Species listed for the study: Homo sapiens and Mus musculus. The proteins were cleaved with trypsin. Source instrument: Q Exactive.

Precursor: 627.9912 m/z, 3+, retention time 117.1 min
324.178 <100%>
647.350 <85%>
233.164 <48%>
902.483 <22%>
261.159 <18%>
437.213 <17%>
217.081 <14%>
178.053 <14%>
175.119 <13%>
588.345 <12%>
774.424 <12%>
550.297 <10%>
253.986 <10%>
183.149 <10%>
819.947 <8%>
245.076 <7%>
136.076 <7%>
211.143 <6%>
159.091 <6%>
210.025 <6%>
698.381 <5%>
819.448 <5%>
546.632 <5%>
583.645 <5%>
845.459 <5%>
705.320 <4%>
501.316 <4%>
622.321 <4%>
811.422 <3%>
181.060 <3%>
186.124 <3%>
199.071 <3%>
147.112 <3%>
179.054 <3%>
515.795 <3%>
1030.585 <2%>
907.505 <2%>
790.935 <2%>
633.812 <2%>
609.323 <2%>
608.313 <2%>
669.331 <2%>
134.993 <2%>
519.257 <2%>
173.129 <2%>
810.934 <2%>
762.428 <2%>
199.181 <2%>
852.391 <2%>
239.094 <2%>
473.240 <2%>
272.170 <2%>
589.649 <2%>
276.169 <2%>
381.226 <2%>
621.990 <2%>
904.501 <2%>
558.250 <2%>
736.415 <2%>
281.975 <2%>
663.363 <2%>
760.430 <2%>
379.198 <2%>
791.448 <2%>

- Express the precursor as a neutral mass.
  It comes to 1880.952 Da, via (m/z − 1.00728) × 3.

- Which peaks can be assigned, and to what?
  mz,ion
159.091,immonium W
175.119,y1
217.081,a2
245.076,b2
379.198,y6-NH3++
501.316,y4
515.795,y9++
519.257,b10++
546.632,y15+++
558.250,b6
588.345,y5
589.649,y16+++
621.990,parent-H2O+++
622.321,parent-NH3+++
698.381,y12++
705.320,b7
762.428,y13++
774.424,y6
790.935,y14++
810.934,y15-NH3++
819.448,y15++
819.947,y15++ iso1
845.459,y7
852.391,b8
902.483,y8
1030.585,y9

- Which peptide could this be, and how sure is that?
  DEGGKAFFKGAWSNVLR, probability 99%